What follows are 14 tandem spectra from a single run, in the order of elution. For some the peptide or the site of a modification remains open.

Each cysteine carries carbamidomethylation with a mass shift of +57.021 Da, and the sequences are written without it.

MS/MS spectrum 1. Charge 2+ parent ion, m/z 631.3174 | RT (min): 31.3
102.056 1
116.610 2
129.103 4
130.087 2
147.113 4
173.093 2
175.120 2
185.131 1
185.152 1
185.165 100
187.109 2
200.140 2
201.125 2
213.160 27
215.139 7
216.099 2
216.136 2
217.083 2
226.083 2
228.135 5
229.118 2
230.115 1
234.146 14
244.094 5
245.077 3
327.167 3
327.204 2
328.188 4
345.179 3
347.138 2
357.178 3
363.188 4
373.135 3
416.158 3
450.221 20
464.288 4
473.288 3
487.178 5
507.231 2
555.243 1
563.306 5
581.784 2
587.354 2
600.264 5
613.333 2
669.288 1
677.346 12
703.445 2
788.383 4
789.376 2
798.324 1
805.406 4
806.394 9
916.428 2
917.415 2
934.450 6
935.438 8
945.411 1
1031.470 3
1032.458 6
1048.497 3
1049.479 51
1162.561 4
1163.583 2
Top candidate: VINEQ[+0.9840]NISESK
Confidence: possible, 50%
Next best: VIN[+0.9840]EQNISESK, possible, 45%
The site of the modification is ambiguous.
Peak annotations under the best match: E immonium at 102.056 | y1-H2O+ at 129.103 | y1-NH3+ at 130.087 | y1+ at 147.113 | a2+ at 185.165 | int(IN-CO) at 200.140 | int(IS) at 201.125 | b2+ at 213.160 | int(NE-CO) at 216.099 | y2-H2O+ at 216.136 | int(SE) at 217.083 | int(NE-H2O) at 226.083 | int(IN) at 228.135 | y2+ at 234.146 | int(NE) at 244.094 | b3+ at 327.204 | y3-H2O+ at 345.179 | int(INE) at 357.178 | y3+ at 363.188 | int(NEQ[+0.9840]) at 373.135 | y4+ at 450.221 | int(NEQ[+0.9840]N) at 487.178 | y5+ at 563.306 | y10++ at 581.784 | y6+ at 677.346 | y7-H2O+ at 788.383 | y7+ at 806.394 | y8-H2O+ at 917.415 | y8+ at 935.438 | y9-H2O+ at 1031.470 | y9-NH3+ at 1032.458 | y9+ at 1049.479 | y10+ at 1162.561

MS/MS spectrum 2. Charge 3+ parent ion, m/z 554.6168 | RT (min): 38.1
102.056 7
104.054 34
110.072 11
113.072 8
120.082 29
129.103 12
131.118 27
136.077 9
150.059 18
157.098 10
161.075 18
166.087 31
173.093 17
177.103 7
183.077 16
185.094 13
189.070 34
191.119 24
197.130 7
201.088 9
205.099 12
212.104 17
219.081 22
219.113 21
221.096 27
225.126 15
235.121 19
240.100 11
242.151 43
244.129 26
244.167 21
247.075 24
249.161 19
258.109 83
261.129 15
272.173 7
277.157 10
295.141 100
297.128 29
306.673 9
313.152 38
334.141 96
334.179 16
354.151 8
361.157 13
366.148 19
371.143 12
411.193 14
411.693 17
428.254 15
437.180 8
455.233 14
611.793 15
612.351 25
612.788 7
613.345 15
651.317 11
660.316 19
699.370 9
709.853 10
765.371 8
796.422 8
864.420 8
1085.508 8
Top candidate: LQVPHSDSPSPSPSPK isolated at M+2
Confidence: confident, 99%
Cleavages seen: 9 of 15
Peak annotations: H immonium at 110.072 | y1-H2O+ at 129.103 | y3-H2O++ at 157.098 | b2-NH3+ at 225.126 | b2+ at 242.151 | y2+ at 244.167 | y6++ at 306.673 | y4+ at 428.254 | y12++ at 611.793 | y13-H2O++ at 651.317 | y13++ at 660.316 | y7+ at 699.370 | y14++ at 709.853 | y15-NH3++ at 765.371 | y8+ at 796.422 | b8+ at 864.420 | y11+ at 1085.508

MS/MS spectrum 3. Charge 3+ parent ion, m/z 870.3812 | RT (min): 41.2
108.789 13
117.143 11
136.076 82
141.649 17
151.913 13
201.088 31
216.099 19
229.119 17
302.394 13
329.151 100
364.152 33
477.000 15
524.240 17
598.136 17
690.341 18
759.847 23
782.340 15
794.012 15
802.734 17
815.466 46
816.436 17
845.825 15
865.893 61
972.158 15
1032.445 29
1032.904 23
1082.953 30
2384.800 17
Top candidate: LDSQTSMDPDRQHYEDEPTTSR isolated at M+1
Confidence: probable, 90%
Cleavages seen: 6 of 21
Peak annotations: Y immonium at 136.076 | b2+ at 229.119 | y6+ at 690.341 | y12++ at 759.847 | y20+++ at 794.012 | y14++ at 865.893 | y17++ at 1032.445 | y18++ at 1082.953

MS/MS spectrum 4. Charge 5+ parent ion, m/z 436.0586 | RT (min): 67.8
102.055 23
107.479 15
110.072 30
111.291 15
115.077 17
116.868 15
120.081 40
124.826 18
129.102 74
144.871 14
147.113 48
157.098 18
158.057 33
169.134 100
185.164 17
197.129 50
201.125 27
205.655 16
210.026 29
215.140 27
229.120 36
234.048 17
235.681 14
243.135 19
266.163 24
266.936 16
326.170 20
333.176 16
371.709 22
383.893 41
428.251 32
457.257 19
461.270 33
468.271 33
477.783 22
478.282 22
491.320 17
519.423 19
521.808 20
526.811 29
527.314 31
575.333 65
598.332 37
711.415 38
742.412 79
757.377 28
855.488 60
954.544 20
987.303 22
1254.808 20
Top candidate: INKGTVEIVAPVELIHKGEK isolated at M+2
Confidence: confident, 99%
Cleavages seen: 10 of 19
Peak annotations: E immonium at 102.055 | H immonium at 110.072 | y1-H2O+ at 129.102 | y1+ at 147.113 | int(PV-CO) at 169.134 | int(PV) at 197.129 | int(TV) at 201.125 | int(EI-CO) at 215.140 | int(VE) at 229.120 | int(EI) at 243.135 | int(HK) at 266.163 | int(PVE) at 326.170 | y3+ at 333.176 | b7++ at 371.709 | y10+++ at 383.893 | b8++ at 428.251 | y4+ at 461.270 | y8-H2O++ at 468.271 | b9++ at 477.783 | y13+++ at 478.282 | y9++ at 526.811 | y9++ isotope at 527.314 | y10++ at 575.333 | y5+ at 598.332 | y6+ at 711.415 | b7+ at 742.412 | b8+ at 855.488 | b9+ at 954.544

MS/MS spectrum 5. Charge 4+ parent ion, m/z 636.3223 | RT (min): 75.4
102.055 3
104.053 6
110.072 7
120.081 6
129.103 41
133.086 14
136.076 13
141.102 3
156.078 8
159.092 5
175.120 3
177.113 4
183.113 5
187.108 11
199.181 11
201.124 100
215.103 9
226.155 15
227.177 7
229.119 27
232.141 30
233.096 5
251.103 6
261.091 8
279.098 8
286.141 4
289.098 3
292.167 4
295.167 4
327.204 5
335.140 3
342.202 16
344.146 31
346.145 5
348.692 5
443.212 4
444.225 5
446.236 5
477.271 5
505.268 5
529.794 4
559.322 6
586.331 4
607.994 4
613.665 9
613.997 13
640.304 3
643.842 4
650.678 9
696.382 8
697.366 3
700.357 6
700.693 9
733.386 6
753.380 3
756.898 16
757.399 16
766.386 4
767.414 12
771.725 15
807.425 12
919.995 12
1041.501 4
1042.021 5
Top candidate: DLDVMEPKTPEDIYKAHLVDGR isolated at M+1
Confidence: confident, 99%
Cleavages seen: 15 of 21
Peak annotations: E immonium at 102.055 | M immonium at 104.053 | H immonium at 110.072 | Y immonium at 136.076 | y1+ at 175.120 | int(DV-CO) at 187.108 | a2+ at 201.124 | int(DV) at 215.103 | int(PK) at 226.155 | b2+ at 229.119 | y2+ at 232.141 | int(ME-CO) at 233.096 | int(ME) at 261.091 | int(YK) at 292.167 | int(PKT) at 327.204 | b3+ at 344.146 | int(DVM) at 346.145 | y6++ at 348.692 | b4+ at 443.212 | y4+ at 446.236 | y9++ at 529.794 | y5+ at 559.322 | y10++ at 586.331 | y16+++ at 613.665 | y16+++ isotope at 613.997 | y11++ at 643.842 | y6+ at 696.382 | y18+++ at 700.357 | y18+++ isotope at 700.693 | y19+++ at 733.386 | y13++ at 756.898 | y13++ isotope at 757.399 | y7+ at 767.414 | y20+++ at 771.725 | y14++ at 807.425 | y16++ at 919.995

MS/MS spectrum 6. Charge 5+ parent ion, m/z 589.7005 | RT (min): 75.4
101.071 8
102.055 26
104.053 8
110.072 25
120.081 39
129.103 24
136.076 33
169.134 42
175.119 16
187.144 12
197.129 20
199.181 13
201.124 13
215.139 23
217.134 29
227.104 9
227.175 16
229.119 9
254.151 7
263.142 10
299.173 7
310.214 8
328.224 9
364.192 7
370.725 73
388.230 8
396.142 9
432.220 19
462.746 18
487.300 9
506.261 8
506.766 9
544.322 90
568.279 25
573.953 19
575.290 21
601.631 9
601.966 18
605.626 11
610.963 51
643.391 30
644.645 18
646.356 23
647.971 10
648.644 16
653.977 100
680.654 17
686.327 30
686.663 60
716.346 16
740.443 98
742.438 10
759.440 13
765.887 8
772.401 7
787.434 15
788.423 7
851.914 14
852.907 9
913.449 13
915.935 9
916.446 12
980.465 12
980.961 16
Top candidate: CRPILFHSEGPHVGDQEPFPVGVNVR isolated at M+1
Confidence: confident, 99%
Cleavages seen: 17 of 25
Peak annotations: Q immonium at 101.071 | E immonium at 102.055 | H immonium at 110.072 | F immonium at 120.081 | int(PV-CO) at 169.134 | y1+ at 175.119 | int(PV) at 197.129 | int(IL-CO) at 199.181 | int(EP) at 227.104 | int(IL) at 227.175 | int(PVG) at 254.151 | y7++ at 370.725 | y3+ at 388.230 | b11+++ at 432.220 | b7++ at 462.746 | y4+ at 487.300 | b8++ at 506.261 | b8++ isotope at 506.766 | y5+ at 544.322 | b15+++ at 568.279 | y17+++ at 601.966 | b16+++ at 610.963 | y6+ at 643.391 | b17+++ at 653.977 | b18+++ at 686.327 | b18+++ isotope at 686.663 | b12++ at 716.346 | y7+ at 740.443 | a6+ at 759.440 | b13++ at 765.887 | b6+ at 787.434 | b15++ at 851.914 | b16++ at 915.935 | b17++ at 980.465 | b17++ isotope at 980.961

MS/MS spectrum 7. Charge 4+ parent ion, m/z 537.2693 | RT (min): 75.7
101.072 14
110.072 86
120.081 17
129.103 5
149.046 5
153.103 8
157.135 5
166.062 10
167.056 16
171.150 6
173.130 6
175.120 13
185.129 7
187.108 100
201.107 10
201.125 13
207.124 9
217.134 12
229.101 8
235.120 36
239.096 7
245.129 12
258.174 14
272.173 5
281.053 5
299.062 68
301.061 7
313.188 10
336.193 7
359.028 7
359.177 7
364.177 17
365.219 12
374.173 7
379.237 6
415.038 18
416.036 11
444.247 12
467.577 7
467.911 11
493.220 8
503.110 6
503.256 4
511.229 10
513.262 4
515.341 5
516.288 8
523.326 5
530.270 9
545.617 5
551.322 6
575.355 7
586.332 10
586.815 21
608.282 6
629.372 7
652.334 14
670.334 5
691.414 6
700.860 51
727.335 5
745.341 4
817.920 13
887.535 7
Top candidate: HPFEPHPMIGDAWDALRR isolated at M+1
Confidence: confident, 99%
Cleavages seen: 10 of 17
Peak annotations: H immonium at 110.072 | F immonium at 120.081 | int(AL-CO) at 157.135 | y1+ at 175.120 | int(AL) at 185.129 | int(PM-CO) at 201.107 | a2+ at 207.124 | int(PF-CO) at 217.134 | int(PM) at 229.101 | b2+ at 235.120 | int(PF) at 245.129 | y4++ at 258.174 | b3-H2O+ at 364.177 | int(PFE) at 374.173 | y7++ at 444.247 | y12+++ at 467.577 | y12+++ isotope at 467.911 | b4-H2O+ at 493.220 | b4+ at 511.229 | y13+++ at 513.262 | y4+ at 515.341 | y9++ at 530.270 | y14+++ at 545.617 | y10++ at 586.815 | b5+ at 608.282 | y11++ at 652.334 | y12++ at 700.860 | b6-H2O+ at 727.335 | b6+ at 745.341 | y14++ at 817.920

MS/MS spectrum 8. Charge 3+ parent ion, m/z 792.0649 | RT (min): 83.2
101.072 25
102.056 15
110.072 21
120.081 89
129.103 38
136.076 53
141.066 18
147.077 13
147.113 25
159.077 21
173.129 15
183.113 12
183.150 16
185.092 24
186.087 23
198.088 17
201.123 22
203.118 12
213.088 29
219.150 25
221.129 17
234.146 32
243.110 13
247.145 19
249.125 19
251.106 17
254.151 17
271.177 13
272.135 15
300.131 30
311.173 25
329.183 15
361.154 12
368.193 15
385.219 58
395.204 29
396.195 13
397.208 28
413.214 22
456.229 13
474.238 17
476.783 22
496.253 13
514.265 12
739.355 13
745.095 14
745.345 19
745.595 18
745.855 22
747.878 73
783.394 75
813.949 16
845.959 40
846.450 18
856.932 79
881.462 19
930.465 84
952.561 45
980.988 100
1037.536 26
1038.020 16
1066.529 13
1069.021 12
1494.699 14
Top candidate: GGAGGLTFFAPSEERLESGLYSK isolated at M+1
Confidence: confident, 99%
Cleavages seen: 12 of 22
Peak annotations: E immonium at 102.056 | F immonium at 120.081 | y1-H2O+ at 129.103 | Y immonium at 136.076 | y1+ at 147.113 | int(PS) at 185.092 | b3+ at 186.087 | int(TF-CO) at 221.129 | y2+ at 234.146 | b4+ at 243.110 | int(TF) at 249.125 | a5+ at 272.135 | b5+ at 300.131 | int(GGLT) at 329.183 | a6+ at 385.219 | b6-H2O+ at 395.204 | int(TFF) at 396.195 | y3+ at 397.208 | b6+ at 413.214 | b7-H2O+ at 496.253 | b7+ at 514.265 | b15++ at 739.355 | y13++ at 747.878 | y7+ at 783.394 | y15++ at 856.932 | y16++ at 930.465 | y17++ at 980.988 | y18++ at 1037.536

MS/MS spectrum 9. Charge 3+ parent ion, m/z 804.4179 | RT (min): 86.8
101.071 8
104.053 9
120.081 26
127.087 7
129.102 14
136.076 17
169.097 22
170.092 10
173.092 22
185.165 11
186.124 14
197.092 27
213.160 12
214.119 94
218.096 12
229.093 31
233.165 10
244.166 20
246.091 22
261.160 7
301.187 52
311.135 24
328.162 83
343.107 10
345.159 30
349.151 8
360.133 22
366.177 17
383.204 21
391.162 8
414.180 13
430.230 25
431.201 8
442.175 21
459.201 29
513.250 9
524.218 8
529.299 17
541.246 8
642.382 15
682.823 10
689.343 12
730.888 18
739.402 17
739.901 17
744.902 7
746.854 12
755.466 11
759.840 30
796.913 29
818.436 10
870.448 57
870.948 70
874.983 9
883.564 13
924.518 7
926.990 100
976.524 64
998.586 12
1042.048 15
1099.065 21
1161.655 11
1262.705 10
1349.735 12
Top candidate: VNNMVLFDQSTYDKLLVEGPK isolated at M+1
Confidence: confident, 99%
Cleavages seen: 18 of 20
Peak annotations: Q immonium at 101.071 | M immonium at 104.053 | F immonium at 120.081 | y1-H2O+ at 129.102 | Y immonium at 136.076 | int(VL-CO) at 185.165 | a2+ at 186.124 | b2-NH3+ at 197.092 | int(VL) at 213.160 | b2+ at 214.119 | int(NM-CO) at 218.096 | int(NN) at 229.093 | int(LF-CO) at 233.165 | y2+ at 244.166 | int(NM) at 246.091 | int(LF) at 261.160 | y3+ at 301.187 | b3-NH3+ at 311.135 | b3+ at 328.162 | int(NMV) at 345.159 | int(NNM) at 360.133 | int(FDQ) at 391.162 | y4+ at 430.230 | b4-NH3+ at 442.175 | b4+ at 459.201 | y5+ at 529.299 | b5-NH3+ at 541.246 | y6+ at 642.382 | y13-NH3++ at 730.888 | y13++ at 739.402 | y13++ isotope at 739.901 | y7+ at 755.466 | y14++ at 796.913 | y15++ at 870.448 | y15++ isotope at 870.948 | y8+ at 883.564 | y16++ at 926.990 | y17++ at 976.524 | y9+ at 998.586 | y18++ at 1042.048 | y19++ at 1099.065 | y10+ at 1161.655 | y11+ at 1262.705 | y12+ at 1349.735

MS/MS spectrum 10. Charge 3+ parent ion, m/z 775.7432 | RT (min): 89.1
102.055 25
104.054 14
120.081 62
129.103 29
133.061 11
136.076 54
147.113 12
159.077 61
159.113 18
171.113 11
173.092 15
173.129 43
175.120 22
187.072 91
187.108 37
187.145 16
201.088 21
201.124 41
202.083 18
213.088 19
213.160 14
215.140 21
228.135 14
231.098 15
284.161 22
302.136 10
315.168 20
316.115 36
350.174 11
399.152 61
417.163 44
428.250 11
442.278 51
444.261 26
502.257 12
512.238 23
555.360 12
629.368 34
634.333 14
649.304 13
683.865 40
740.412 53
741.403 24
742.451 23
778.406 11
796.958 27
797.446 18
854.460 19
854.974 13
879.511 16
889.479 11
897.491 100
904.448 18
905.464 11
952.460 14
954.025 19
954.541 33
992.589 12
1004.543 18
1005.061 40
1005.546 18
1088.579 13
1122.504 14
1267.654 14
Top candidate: DAETISNLIVCDLHLGKPTAR isolated at M+2
Confidence: confident, 99%
Cleavages seen: 14 of 20
Peak annotations: E immonium at 102.055 | a2+ at 159.077 | int(LG) at 171.113 | int(TA) at 173.092 | int(IS-CO) at 173.129 | y1+ at 175.120 | b2+ at 187.072 | int(TI-CO) at 187.145 | int(AE) at 201.088 | int(IS) at 201.124 | int(SN) at 202.083 | int(ET-H2O) at 213.088 | int(IV) at 213.160 | int(TI) at 215.140 | int(NL) at 228.135 | int(ET) at 231.098 | int(AET) at 302.136 | int(ISN) at 315.168 | b3+ at 316.115 | b4-H2O+ at 399.152 | b4+ at 417.163 | int(ISNL) at 428.250 | y4+ at 444.261 | b5-H2O+ at 512.238 | y6+ at 629.368 | y11++ at 634.333 | y12++ at 683.865 | y13++ at 740.412 | y7+ at 742.451 | y14++ at 796.958 | y8+ at 879.511 | y16++ at 897.491 | y17++ at 954.025 | y9+ at 992.589 | y18++ at 1004.543 | y11+ at 1267.654

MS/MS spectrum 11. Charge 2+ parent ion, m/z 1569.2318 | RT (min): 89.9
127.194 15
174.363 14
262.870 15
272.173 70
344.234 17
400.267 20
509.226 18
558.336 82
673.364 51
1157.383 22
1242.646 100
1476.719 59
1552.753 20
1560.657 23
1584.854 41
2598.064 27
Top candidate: VSSNTSGAFDGFDIFDSFPAQSSVDASKPR isolated at M+1
Confidence: possible, 60%
Peak annotations: y2+ at 272.173 | y3+ at 400.267 | y5+ at 558.336 | y6+ at 673.364 | y12+ at 1242.646

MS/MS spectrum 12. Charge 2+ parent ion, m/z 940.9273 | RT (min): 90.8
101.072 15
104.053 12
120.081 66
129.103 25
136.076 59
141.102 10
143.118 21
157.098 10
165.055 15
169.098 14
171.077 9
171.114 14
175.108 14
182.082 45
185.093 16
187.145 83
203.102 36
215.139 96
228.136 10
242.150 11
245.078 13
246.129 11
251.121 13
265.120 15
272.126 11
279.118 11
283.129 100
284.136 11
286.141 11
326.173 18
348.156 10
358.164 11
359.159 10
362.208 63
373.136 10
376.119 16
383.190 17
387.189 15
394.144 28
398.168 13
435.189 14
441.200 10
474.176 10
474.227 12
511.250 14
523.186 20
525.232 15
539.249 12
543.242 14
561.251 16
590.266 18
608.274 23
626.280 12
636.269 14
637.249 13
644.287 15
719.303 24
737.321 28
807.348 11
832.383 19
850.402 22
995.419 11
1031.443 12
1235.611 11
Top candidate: TLFMDEISTGLDSSTTY
Confidence: probable, 90%
Cleavages seen: 7 of 16
Peak annotations: M immonium at 104.053 | F immonium at 120.081 | Y immonium at 136.076 | int(GL-CO) at 143.118 | int(GL) at 171.114 | int(TT-CO) at 175.108 | y1+ at 182.082 | int(TT-H2O) at 185.093 | a2+ at 187.145 | int(TT) at 203.102 | b2+ at 215.139 | int(DE) at 245.078 | int(FM-CO) at 251.121 | y2-H2O+ at 265.120 | int(FM) at 279.118 | y2+ at 283.129 | int(GLD) at 286.141 | int(DEI) at 358.164 | b3+ at 362.208 | int(MDE) at 376.119 | int(TGLD) at 387.189 | int(FMD) at 394.144 | int(FMDE) at 523.186 | b5-H2O+ at 590.266 | b5+ at 608.274 | b6-H2O+ at 719.303 | b6+ at 737.321 | b7+ at 850.402

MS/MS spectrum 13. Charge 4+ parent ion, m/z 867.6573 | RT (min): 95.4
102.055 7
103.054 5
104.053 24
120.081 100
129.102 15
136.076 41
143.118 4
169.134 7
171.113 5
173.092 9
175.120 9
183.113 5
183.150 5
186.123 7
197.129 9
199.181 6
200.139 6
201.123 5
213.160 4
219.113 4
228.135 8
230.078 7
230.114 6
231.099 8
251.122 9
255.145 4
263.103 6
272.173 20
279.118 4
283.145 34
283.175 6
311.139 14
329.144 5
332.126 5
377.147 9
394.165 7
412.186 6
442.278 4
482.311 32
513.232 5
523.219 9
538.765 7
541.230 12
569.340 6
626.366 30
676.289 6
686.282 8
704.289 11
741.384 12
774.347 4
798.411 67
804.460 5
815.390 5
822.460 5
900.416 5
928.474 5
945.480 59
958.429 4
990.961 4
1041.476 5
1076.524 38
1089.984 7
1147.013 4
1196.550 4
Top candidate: YFTEYPVLECDKEVAAFDNVMFGDGSPLPR isolated at M+1
Confidence: probable, 95%
Cleavages seen: 15 of 29
Peak annotations: E immonium at 102.055 | M immonium at 104.053 | F immonium at 120.081 | Y immonium at 136.076 | int(VA-CO) at 143.118 | int(PV-CO) at 169.134 | int(VA) at 171.113 | y1+ at 175.120 | int(PV) at 197.129 | int(VL) at 213.160 | int(AF) at 219.113 | int(DN) at 230.078 | int(TE) at 231.099 | int(MF-CO) at 251.122 | y2-NH3+ at 255.145 | int(FD) at 263.103 | y2+ at 272.173 | int(MF) at 279.118 | a2+ at 283.145 | b2+ at 311.139 | int(DNV) at 329.144 | int(FDN) at 377.147 | int(TEY) at 394.165 | b3+ at 412.186 | y4+ at 482.311 | a4+ at 513.232 | b4-H2O+ at 523.219 | y10++ at 538.765 | b4+ at 541.230 | y5+ at 569.340 | y6+ at 626.366 | b5-H2O+ at 686.282 | b5+ at 704.289 | y7+ at 741.384 | y8+ at 798.411 | b7+ at 900.416 | y9+ at 945.480 | b16++ at 958.429 | y10+ at 1076.524

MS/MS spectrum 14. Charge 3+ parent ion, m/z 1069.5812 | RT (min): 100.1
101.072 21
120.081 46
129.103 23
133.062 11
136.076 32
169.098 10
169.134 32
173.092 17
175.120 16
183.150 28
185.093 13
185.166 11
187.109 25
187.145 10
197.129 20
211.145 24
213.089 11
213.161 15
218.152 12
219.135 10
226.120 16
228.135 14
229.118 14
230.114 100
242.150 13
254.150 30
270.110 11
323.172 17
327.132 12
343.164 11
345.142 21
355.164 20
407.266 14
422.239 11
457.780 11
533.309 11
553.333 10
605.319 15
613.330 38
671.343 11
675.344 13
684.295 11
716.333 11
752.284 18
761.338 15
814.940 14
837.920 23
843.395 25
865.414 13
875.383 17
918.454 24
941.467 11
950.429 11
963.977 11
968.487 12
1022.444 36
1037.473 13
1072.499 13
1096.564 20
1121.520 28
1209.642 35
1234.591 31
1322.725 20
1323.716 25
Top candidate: IIGPGEFDGPLLIPLPVGSVLVFNGNGADEAK isolated at M+1
Confidence: probable, 90%
Cleavages seen: 9 of 31
Peak annotations: F immonium at 120.081 | y1-H2O+ at 129.103 | y2+ at 218.152 | int(PVG) at 254.150 | int(PLPV) at 407.266 | int(PVGSVL) at 553.333 | y8+ at 761.338 | y9+ at 875.383 | y10+ at 1022.444 | b11+ at 1096.564 | y11+ at 1121.520 | b12+ at 1209.642 | y12+ at 1234.591 | b13+ at 1322.725

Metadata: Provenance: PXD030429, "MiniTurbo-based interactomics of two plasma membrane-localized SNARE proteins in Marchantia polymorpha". Species of origin: Marchantia polymorpha. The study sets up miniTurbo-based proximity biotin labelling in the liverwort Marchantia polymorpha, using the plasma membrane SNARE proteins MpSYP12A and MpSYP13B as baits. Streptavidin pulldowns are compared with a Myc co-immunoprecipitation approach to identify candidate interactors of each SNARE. Digestion: trypsin. These are HCD spectra acquired on Q Exactive.